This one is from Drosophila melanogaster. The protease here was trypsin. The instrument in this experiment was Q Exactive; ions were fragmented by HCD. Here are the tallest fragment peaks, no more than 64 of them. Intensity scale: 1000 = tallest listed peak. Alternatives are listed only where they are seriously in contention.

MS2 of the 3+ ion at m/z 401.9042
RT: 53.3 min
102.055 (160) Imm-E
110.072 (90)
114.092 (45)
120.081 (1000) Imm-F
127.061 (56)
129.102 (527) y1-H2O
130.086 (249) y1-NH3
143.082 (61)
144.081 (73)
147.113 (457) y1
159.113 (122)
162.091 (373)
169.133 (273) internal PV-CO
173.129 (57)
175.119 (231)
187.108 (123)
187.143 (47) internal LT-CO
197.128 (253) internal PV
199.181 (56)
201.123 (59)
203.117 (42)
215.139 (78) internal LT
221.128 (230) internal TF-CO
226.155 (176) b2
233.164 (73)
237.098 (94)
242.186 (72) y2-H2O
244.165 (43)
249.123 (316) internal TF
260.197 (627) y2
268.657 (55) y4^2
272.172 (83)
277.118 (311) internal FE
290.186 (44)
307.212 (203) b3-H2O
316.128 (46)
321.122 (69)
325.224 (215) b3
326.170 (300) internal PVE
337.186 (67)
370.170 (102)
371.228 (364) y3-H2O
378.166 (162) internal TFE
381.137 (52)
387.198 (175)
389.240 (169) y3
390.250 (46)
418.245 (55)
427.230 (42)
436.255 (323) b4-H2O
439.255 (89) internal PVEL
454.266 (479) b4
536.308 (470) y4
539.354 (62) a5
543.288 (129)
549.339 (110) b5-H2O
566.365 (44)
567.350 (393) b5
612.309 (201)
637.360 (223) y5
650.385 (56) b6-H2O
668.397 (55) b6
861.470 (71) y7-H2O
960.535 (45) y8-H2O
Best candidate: KPVELTFELK (confidence 0.99)
Precursor mass error: -0.3 ppm; Protein match: Ribosomal L1 domain-containing protein CG13096 (CG13096, Q9VLK2); Residues: 249-258; Organism: Drosophila melanogaster; Neutral mass: 1202.691 Da; Order not fixed by the main ion series: K1-P2